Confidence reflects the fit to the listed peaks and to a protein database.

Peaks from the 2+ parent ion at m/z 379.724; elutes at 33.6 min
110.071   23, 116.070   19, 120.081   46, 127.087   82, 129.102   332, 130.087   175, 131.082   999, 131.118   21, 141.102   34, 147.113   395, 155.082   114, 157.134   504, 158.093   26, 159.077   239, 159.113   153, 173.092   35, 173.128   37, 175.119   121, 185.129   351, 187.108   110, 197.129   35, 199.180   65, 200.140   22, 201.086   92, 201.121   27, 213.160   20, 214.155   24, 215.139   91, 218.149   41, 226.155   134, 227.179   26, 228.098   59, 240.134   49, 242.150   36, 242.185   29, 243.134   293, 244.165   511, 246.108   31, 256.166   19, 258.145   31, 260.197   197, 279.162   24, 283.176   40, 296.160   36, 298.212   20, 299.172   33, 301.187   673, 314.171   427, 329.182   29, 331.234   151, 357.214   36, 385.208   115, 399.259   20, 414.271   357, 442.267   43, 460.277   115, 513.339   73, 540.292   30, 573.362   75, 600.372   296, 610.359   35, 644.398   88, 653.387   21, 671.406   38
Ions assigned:
147.11 y(1) +K
244.17 y(2) +P
301.19 y(3) +G
414.27 y(4) +L
513.34 y(5) +V
600.37 y(6) +S
671.41 y(7) +A
159.08 b(2) +SA
246.11 b(3) +S
129.10 y(1)-H2O
130.09 y(1)-NH3
226.16 y(2)-H2O
283.18 y(3)-H2O
228.10 b(3)-H2O
131.08 a(2)
127.09 GP-CO internal
155.08 GP internal
159.11 SV-CO internal
187.11 SV internal
213.16 VL internal
240.13 ASV-H2O internal
258.15 ASV internal
357.21 SVLG internal
Rank 1: SASVLGPK, 0.99
Theoretical neutral mass: 757.4334 Da
Matched intensity: 59%
Precursor neutral mass: 757.433 Da

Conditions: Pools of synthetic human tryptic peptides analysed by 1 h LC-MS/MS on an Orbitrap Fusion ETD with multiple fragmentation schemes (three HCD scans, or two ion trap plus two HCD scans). Experimental condition: run type: standard. Fragmentation: HCD. Source: synthetic peptides.